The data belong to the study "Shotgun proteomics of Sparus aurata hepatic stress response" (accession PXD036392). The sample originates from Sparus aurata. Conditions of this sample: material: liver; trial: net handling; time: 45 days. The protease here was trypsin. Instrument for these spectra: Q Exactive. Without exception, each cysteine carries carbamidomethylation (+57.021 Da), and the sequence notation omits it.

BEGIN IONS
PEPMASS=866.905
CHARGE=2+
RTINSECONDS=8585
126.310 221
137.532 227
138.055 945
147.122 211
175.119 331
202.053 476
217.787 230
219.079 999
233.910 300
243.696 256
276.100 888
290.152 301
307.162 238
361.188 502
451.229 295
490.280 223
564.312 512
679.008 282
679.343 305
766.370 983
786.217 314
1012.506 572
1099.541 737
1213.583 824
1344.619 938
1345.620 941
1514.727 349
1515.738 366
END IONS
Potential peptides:
  AM(+15.99)GIMNSFVSDIFER - 99%
Chemical formula: C75H117N19O24S2
Monoisotopic mass: 1731.7960 Da
Explained intensity: 66%
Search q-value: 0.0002
Neutral mass: 1731.795 Da
Residues whose order the peaks leave open: A1-M2, F8-V9, F13-E14
Ions assigned: 175.12 y(1) | 219.08 b(2) | 276.10 b(3) | 451.23 y(3) | 564.31 y(4) | 679.34 y(5) | 766.37 y(6) | 1012.51 y(8) | 1099.54 y(9) | 1213.58 y(10) | 1344.62 y(11) | 1345.62 y(11) iso1 | 1514.73 y(13) | 1515.74 y(13) iso1